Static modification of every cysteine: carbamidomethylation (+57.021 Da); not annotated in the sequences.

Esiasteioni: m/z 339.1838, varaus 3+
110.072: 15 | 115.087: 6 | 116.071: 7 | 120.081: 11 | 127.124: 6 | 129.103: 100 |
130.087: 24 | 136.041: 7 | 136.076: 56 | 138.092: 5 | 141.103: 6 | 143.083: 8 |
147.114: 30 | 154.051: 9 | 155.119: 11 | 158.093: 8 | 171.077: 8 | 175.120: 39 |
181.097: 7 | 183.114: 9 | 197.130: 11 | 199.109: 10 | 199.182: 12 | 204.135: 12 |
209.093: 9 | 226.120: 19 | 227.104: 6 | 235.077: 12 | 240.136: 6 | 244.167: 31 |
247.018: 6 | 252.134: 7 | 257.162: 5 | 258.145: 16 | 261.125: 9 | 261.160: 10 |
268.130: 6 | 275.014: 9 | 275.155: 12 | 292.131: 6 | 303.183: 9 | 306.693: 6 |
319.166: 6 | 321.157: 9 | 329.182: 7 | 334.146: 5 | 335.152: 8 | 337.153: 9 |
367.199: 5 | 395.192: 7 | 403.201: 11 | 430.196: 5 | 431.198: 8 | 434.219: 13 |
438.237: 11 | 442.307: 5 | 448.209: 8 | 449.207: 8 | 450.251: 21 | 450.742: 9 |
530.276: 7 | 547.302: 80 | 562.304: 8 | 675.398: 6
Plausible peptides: {"PENKPFQR": "99%"}
Molecular formula: C45H70N14O13; Calculated monoisotopic mass: 1014.5247 Da; Precursor error: +4.8 ppm; Intensity explained: 27%; Bonds covered: 6 of 7; Protein: Aminopeptidase (101743240, I3VR81); Residues: 81-88; Species: Bombyx mori; Measured neutral mass: 1014.530 Da; Cleavage: one end was not made by the enzyme; Order taken from the database: P1-E2
Peaks accounted for: 120.081 (Imm-F), 158.093 (y1-NH3), 175.120 (y1), 199.109 (a2), 209.093 (b2-H2O), 226.120 (b4-H2O++), 227.104 (b2), 303.183 (y2), 450.251 (y3), 450.742 (y7-H2O++), 530.276 (y4-NH3), 547.302 (y4), 675.398 (y5)

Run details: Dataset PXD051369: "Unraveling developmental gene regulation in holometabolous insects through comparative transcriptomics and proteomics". The specimen is from Bombyx mori. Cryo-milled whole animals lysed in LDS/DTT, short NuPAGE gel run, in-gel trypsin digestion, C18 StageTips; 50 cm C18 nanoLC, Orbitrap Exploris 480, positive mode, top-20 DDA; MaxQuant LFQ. Sample conditions: material: whole animal; time: egg, freshly laid (white); stage: egg. The digestion used trypsin. Which instrument and fragmentation? Orbitrap Exploris 480 and HCD.